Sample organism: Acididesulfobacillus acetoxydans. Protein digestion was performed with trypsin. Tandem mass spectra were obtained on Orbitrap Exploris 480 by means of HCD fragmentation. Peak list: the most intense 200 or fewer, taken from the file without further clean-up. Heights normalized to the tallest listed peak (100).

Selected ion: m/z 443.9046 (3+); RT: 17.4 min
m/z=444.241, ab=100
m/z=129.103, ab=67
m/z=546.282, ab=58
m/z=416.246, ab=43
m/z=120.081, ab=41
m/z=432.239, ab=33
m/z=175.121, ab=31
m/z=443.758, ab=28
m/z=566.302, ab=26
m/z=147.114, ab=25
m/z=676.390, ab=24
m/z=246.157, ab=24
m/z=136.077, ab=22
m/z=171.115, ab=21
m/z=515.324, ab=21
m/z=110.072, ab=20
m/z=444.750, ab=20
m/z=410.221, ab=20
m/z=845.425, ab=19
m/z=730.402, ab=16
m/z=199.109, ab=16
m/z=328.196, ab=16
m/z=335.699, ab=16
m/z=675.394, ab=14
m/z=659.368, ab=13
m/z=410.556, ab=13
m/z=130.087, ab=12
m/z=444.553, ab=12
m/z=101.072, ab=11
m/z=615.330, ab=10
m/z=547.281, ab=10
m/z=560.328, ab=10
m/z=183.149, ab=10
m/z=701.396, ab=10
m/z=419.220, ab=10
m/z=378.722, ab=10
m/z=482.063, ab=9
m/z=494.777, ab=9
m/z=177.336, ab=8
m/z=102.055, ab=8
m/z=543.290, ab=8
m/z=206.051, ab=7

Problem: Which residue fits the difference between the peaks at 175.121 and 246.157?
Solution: The spacing comes out at 71.036. That corresponds to alanine (A), residue mass 71.037.

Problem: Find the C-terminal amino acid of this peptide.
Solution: The residue is arginine (R).

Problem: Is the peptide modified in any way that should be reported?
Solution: No, nothing to report.

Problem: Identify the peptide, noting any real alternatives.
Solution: TPTGKDALNWAR
Probability correct: 0.99

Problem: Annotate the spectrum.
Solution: 546.282 -> y4 | 432.239 -> y3 | 175.121 -> y1 | 566.302 -> y10++ | 246.157 -> y2 | 171.115 -> a2 | 410.221 -> y11+++ | 845.425 -> y7 | 730.402 -> y6 | 199.109 -> b2 | 659.368 -> y5 | 410.556 -> y11+++ iso1 | 547.281 -> y4 iso1